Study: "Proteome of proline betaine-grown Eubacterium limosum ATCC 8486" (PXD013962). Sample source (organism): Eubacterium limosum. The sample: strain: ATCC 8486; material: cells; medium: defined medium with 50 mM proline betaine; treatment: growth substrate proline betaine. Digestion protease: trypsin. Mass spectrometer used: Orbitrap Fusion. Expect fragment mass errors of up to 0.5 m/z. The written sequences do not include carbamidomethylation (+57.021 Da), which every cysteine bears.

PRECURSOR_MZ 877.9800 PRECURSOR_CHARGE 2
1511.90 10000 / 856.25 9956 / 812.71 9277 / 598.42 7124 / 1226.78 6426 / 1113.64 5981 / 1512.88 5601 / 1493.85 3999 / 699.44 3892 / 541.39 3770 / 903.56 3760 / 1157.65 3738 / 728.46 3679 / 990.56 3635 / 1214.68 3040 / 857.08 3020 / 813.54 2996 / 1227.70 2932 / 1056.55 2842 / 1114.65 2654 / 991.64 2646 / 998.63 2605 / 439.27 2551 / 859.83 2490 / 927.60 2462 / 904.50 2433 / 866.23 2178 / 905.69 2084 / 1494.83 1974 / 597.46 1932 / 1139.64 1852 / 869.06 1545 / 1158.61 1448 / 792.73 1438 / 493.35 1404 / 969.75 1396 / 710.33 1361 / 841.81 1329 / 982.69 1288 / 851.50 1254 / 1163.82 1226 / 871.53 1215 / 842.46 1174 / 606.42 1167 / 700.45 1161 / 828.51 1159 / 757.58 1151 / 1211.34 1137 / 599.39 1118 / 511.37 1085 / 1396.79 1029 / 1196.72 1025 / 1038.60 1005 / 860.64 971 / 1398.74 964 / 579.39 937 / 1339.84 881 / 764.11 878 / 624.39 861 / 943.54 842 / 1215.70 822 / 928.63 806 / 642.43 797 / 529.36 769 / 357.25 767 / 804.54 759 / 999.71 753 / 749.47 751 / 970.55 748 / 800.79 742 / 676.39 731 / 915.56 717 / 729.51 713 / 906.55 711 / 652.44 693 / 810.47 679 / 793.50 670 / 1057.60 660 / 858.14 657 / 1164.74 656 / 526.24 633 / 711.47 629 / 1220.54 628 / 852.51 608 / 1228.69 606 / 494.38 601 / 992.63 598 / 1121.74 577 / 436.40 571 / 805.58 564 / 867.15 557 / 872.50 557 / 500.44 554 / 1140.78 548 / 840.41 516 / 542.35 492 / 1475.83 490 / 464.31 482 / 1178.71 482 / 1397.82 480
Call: GLSTGILDADITGPSIPK [99%]
Molecular formula: C77H131N19O27
Calculated mass: 1753.9462 Da
Precursor mass error: -0.4 ppm
Explained intensity: 59%
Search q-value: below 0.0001
Neutral mass: 1753.945 Da
Residues the ladder does not order: G1-S3, P14-S15, P17-K18
Peak annotations:
357.25 → y3
541.39 → y5
598.42 → y6
699.44 → y7
812.71 → y8
927.60 → y9
464.31 → y9++
998.63 → y10
1113.64 → y11
1226.78 → y12
1339.84 → y13
1396.79 → y14
749.47 → y15++
529.36 → b6
642.43 → b7
757.58 → b8
828.51 → b9
943.54 → b10
1056.55 → b11
1157.65 → b12
1214.68 → b13
1398.74 → b15
1511.90 → b16
511.37 → b6-H2O
624.39 → b7-H2O
810.47 → b9-H2O
1038.60 → b11-H2O
1139.64 → b12-H2O
1196.72 → b13-H2O
1493.85 → b16-H2O
915.56 → a10
869.06 → precursor-H2O++
542.35 → y5 isotope
599.39 → y6 isotope
700.45 → y7 isotope
813.54 → y8 isotope
928.63 → y9 isotope
999.71 → y10 isotope
1057.60 → b11 isotope
1114.65 → y11 isotope
1140.78 → b12-H2O isotope
1158.61 → b12 isotope
1215.70 → b13 isotope
1227.70 → y12 isotope
1397.82 → y14 isotope
1494.83 → b16-H2O isotope
1512.88 → b16 isotope